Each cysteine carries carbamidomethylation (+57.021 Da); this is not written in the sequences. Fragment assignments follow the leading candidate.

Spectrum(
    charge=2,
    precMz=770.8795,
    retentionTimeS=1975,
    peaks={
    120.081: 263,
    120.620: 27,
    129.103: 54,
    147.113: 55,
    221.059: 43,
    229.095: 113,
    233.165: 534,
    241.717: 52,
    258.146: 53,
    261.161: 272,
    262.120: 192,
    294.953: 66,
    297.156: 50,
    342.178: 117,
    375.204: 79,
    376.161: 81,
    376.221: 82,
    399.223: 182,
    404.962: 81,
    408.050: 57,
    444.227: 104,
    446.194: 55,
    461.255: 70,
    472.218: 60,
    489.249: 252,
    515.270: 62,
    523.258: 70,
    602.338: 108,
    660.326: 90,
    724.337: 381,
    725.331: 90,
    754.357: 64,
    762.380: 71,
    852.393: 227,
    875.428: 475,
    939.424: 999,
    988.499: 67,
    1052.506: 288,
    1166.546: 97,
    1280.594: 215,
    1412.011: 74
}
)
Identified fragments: 120.081 immonium F, 129.103 y1-H2O, 147.113 y1, 229.095 internal NN, 233.165 a2, 258.146 y2-NH3, 261.161 b2, 262.120 internal FN, 342.178 internal NNL, 375.204 b3, 376.161 internal FNN, 376.221 y3, 461.255 a4, 472.218 b4-NH3, 489.249 b4, 523.258 y4, 602.338 b5, 724.337 y6, 852.393 y7, 875.428 y8-CH4SO, 939.424 y8, 1052.506 y9, 1166.546 y10, 1280.594 y11
Peptide matches:
#1 IFNNLSQSNM(ox)TQK, near certain, 99%
PTMs: oxidation on M10
Formula: C64H105N19O23S
Calculated mass: 1539.7351 Da
Mass error: +6.0 ppm
Matched intensity: 81%
Cleavages seen: 9 of 12
Protein: CCR4-NOT transcription complex subunit 1 (CNOT1, A5YKK6)
Location: 1102-1114
Residues whose order the peaks leave open: I1-F2, S8-N9, T11-Q12

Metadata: Sample source (organism): Homo sapiens. Ions fragmented via HCD.